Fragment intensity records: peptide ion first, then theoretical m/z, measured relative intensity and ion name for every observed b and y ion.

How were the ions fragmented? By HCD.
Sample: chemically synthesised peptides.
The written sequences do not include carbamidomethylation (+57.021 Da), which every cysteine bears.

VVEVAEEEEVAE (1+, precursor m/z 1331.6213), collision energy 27
148.060 1 y(1)
199.144 11 b(2)
219.098 2 y(2)
328.187 40 b(3)
427.255 28 b(4)
447.209 2 y(4)
498.292 34 b(5)
627.335 48 b(6)
756.377 52 b(7)
885.420 67 b(8)
1014.463 100 b(9)
1113.531 15 b(10)
1184.568 2 b(11)

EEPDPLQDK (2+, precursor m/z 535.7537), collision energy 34
147.113 4 y(1)
259.092 9 b(2)
262.140 7 y(2)
300.671 8 y(5)^2
358.185 1 y(6)^2
390.198 10 y(3)
406.711 35 y(7)^2
503.282 6 y(4)
600.335 100 y(5)
715.362 14 y(6)
812.415 26 y(7)

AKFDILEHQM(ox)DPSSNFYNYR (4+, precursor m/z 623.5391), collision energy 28
175.119 12 y(1)
200.139 18 b(2)
308.148 5 y(4)^2
338.182 16 y(2)
344.705 1 b(6)^2
347.208 5 b(3)
381.682 7 y(5)^2
410.538 1 b(10)^3
438.704 1 y(6)^2
448.880 3 b(11)^3
452.225 86 y(3)
462.235 6 b(4)
510.242 1 b(13)^3
541.785 4 b(9)^2
574.262 1 y(9)^2
575.319 7 b(5)
615.289 100 y(4)
672.816 52 b(11)^2
688.403 3 b(6)
721.343 5 b(12)^2
762.357 30 y(5)
764.859 13 b(13)^2
808.375 5 b(14)^2
817.445 3 b(7)
865.396 12 b(15)^2
876.400 9 y(6)
938.930 2 b(16)^2
954.504 3 b(8)
963.432 5 y(7)
1082.563 2 b(9)
1146.505 4 y(18)^2
1147.517 2 y(9)
1229.598 1 b(10)

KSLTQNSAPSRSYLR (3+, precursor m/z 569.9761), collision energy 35
175.119 11 y(1)
216.134 3 b(2)
329.218 2 b(3)
439.746 3 y(7)^2
475.264 2 y(8)^2
518.780 3 y(9)^2
538.298 1 y(4)
575.802 14 y(10)^2
639.831 16 y(11)^2
690.355 40 y(12)^2
746.897 37 y(13)^2
790.413 100 y(14)^2

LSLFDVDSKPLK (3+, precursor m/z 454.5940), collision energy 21
147.113 4 y(1)
201.123 31 b(2)
286.692 7 y(5)^2
314.207 1 b(3)
357.250 5 y(3)
393.740 6 y(7)^2
451.253 8 y(8)^2
524.787 45 y(9)^2
572.377 5 y(5)
576.303 2 b(5)
581.329 87 y(10)^2
624.845 100 y(11)^2
687.404 8 y(6)
786.472 3 y(7)
901.499 10 y(8)
1048.567 4 y(9)

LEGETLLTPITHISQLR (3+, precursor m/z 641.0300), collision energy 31
175.119 12 y(1)
243.134 73 b(2)
300.155 26 b(3)
377.222 3 y(6)^2
416.262 4 y(3)
427.746 11 y(7)^2
429.198 11 b(4)
503.294 18 y(4)
530.246 8 b(5)
532.814 100 y(9)^2
583.338 69 y(10)^2
616.378 19 y(5)
639.880 38 y(11)^2
643.330 7 b(6)
696.422 26 y(12)^2
746.946 42 y(13)^2
753.437 16 y(6)
811.467 6 y(14)^2
839.978 62 y(15)^2
854.484 24 y(7)
904.499 19 y(16)^2
1064.621 88 y(9)
1165.669 29 y(10)
1278.753 12 y(11)

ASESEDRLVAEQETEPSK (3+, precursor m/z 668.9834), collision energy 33
147.113 13 y(1)
159.076 21 b(2)
234.145 12 y(2)
288.119 3 b(3)
331.198 100 y(3)
375.151 2 b(4)
388.164 3 b(7)^2
409.698 2 y(7)^2
460.240 7 y(4)
494.241 3 b(9)^2
561.288 20 y(5)
690.330 17 y(6)
693.865 5 y(12)^2
751.378 11 y(13)^2
775.322 10 b(7)
815.900 11 y(14)^2
818.389 15 y(7)
859.416 47 y(15)^2
888.406 17 b(8)
923.937 30 y(16)^2
947.432 11 y(8)
967.453 15 y(17)^2
987.474 14 b(9)
1018.469 21 y(9)
1058.511 11 b(10)
1117.537 3 y(10)
1187.554 6 b(11)

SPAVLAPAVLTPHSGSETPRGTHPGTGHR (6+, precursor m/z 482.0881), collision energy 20
175.119 6 y(1)
185.092 14 b(2)
208.779 12 y(6)^3
256.129 36 b(3)
312.664 87 y(6)^2
355.198 53 b(4)
425.222 7 y(12)^3
468.236 20 y(13)^3
468.282 91 b(5)
470.247 5 y(4)
516.254 5 y(15)^3
527.268 7 y(5)
538.279 2 y(10)^2
539.319 100 b(6)
545.265 27 y(16)^3
590.951 17 y(17)^3
623.302 57 y(18)^3
637.329 2 y(12)^2
656.984 18 y(19)^3
694.679 17 y(20)^3
707.409 21 b(8)
727.702 12 y(21)^3
751.381 8 y(22)^3
755.398 1 b(23)^3
773.877 2 y(15)^2
783.732 3 y(23)^3
806.477 9 b(9)
817.393 6 y(16)^2
934.449 2 y(18)^2

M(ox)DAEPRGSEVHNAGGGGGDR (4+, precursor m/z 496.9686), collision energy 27
175.119 6 y(1)
202.598 3 y(4)^2
231.109 4 y(5)^2
259.620 3 y(6)^2
263.070 12 b(2)
334.107 8 b(3)
347.167 5 y(3)
404.189 5 y(4)
409.180 4 b(11)^3
447.195 7 b(12)^3
449.200 3 y(10)^2
461.210 7 y(5)
463.149 6 b(4)
470.874 13 b(13)^3
495.203 3 b(9)^2
498.734 13 y(11)^2
508.242 100 y(16)^3
518.232 12 y(6)
544.737 3 b(10)^2
551.256 17 y(17)^3
574.935 44 y(18)^3
575.253 82 y(7)
613.267 35 b(11)^2
613.277 35 y(19)^3
635.282 3 y(14)^2
646.290 21 y(8)
760.333 12 y(9)

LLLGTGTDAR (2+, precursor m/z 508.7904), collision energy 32
175.119 4 y(1)
227.175 66 b(2)
246.156 36 y(2)
310.654 2 y(6)^2
339.164 1 y(7)^2
340.259 2 b(3)
361.183 2 y(3)
395.706 2 y(8)^2
397.281 1 b(4)
452.248 1 y(9)^2
462.231 3 y(4)
498.329 1 b(5)
519.252 17 y(5)
620.300 16 y(6)
677.321 81 y(7)
790.405 100 y(8)
903.489 6 y(9)

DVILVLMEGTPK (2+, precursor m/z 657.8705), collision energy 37
147.113 15 y(1)
215.103 100 b(2)
244.166 84 y(2)
328.187 86 b(3)
345.213 16 y(3)
402.235 13 y(4)
441.271 33 b(4)
531.277 20 y(5)
540.339 7 b(5)
662.318 31 y(6)
775.402 47 y(7)
874.470 46 y(8)
987.554 30 y(9)
1100.638 8 y(10)

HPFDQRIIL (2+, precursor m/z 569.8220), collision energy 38
132.102 5 y(1)
235.119 54 b(2)
245.186 3 y(2)
382.187 12 b(3)
391.191 5 b(6)^2
447.733 4 b(7)^2
497.214 4 b(4)
501.293 3 y(8)^2
504.275 21 b(8)^2
514.371 5 y(4)
642.430 100 y(5)
757.457 29 y(6)
904.525 48 y(7)
1001.578 81 y(8)